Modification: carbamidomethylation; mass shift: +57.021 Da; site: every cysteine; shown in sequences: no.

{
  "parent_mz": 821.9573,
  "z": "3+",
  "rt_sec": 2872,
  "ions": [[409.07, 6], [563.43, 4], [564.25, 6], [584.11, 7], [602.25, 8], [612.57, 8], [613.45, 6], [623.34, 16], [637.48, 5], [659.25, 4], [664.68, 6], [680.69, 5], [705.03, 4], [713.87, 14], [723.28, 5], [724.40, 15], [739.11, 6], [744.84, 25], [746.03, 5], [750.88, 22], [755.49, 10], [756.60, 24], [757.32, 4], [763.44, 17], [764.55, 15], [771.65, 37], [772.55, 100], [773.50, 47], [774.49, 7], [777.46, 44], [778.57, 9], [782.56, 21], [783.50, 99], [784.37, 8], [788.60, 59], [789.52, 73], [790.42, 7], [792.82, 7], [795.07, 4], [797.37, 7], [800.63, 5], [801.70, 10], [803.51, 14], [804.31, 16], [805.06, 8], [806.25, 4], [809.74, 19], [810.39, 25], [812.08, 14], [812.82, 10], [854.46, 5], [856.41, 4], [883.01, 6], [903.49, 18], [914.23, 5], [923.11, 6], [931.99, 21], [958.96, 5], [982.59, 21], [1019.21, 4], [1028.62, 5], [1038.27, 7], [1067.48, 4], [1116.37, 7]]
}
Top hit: EENQTGPTT[Phospho]T[Phospho]PS[Phospho]DTQDLDM[Oxidation]K
Match confidence: weak, 45%
Alternative assignments: EENQTGPT[Phospho]TT[Phospho]PS[Phospho]DTQDLDM[Oxidation]K - very weak, 20%; EENQTGPTT[Phospho]T[Phospho]PSDT[Phospho]QDLDM[Oxidation]K - very weak, 15%; EENQTGPT[Phospho]TT[Phospho]PSDT[Phospho]QDLDM[Oxidation]K - very weak, 5%
From protein: Paralemmin-1 (Palm, Q9Z0P4) | Species: Mus musculus
Interpreted peaks (first sequence):
409.07,y3
602.25,b5
623.34,y10++
637.48,y5
659.25,b6
713.87,y11++
750.88,b13-H3PO4++
755.49,y12-H3PO4++
789.52,prec-H3PO4+++
801.70,b14-H3PO4++
804.31,y12++
854.46,y14-H3PO4++
883.01,y15-H3PO4++
903.49,y14++
931.99,y15++
982.59,y16++
1038.27,b9

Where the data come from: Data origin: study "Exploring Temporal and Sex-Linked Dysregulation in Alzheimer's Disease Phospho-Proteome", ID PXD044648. Sampled organism(s): Mus musculus. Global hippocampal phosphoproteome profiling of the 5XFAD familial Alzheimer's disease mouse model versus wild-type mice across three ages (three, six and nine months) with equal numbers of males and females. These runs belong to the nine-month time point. The sample: material: hippocampus; time: 9 months of age; extract: TiO2-enriched phosphopeptides. Proteins were subjected to digestion with trypsin. MS/MS on LTQ Orbitrap Elite, fragmentation by CID. Fragment tolerance: 0.5 m/z.